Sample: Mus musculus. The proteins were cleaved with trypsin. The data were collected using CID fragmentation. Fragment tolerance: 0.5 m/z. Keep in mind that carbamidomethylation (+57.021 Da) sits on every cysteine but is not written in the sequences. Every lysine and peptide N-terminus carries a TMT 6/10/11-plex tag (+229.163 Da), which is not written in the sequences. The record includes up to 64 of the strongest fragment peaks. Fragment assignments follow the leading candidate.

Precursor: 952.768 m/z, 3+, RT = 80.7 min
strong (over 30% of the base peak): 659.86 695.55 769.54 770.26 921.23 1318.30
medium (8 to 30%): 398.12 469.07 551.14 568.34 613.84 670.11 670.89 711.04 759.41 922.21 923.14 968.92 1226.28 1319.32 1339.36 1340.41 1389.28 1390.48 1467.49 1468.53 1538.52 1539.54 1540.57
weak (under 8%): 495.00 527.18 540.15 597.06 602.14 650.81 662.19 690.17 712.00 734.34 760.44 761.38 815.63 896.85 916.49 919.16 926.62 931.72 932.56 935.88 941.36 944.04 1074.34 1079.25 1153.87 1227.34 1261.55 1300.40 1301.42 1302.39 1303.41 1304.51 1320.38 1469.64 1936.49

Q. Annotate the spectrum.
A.
m/z 551.14: y4
m/z 711.04: y5 +C
m/z 921.23: y7 +PL
m/z 1318.30: y11
m/z 659.86: y11²⁺
m/z 1389.28: y12 +A
m/z 695.55: y12²⁺
m/z 759.41: y13²⁺ +Q
m/z 815.63: y14²⁺ +L
m/z 527.18: b3 +SPL
m/z 690.17: b4 +Y
m/z 919.16: b6 +DN
m/z 1079.25: b7 +C
m/z 1226.28: b8 +F
m/z 613.84: b8²⁺
m/z 1339.36: b9 +L
m/z 670.11: b9²⁺
m/z 1467.49: b10 +Q
m/z 1538.52: b11 +A
m/z 770.26: b11²⁺
m/z 1153.87: b18²⁺
m/z 1300.40: y11-H2O
m/z 1301.42: y11-NH3
m/z 1261.55: y21-H2O²⁺
m/z 662.19: a4
m/z 712.00: y5 iso1
m/z 922.21: y7 iso1
m/z 1227.34: b8 iso1
m/z 1302.39: y11-NH3 iso1
m/z 1319.32: y11 iso1
m/z 1539.54: b11 iso1

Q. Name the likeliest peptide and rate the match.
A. SPLYDNCFLQAPDGQPLCTCDR - 99%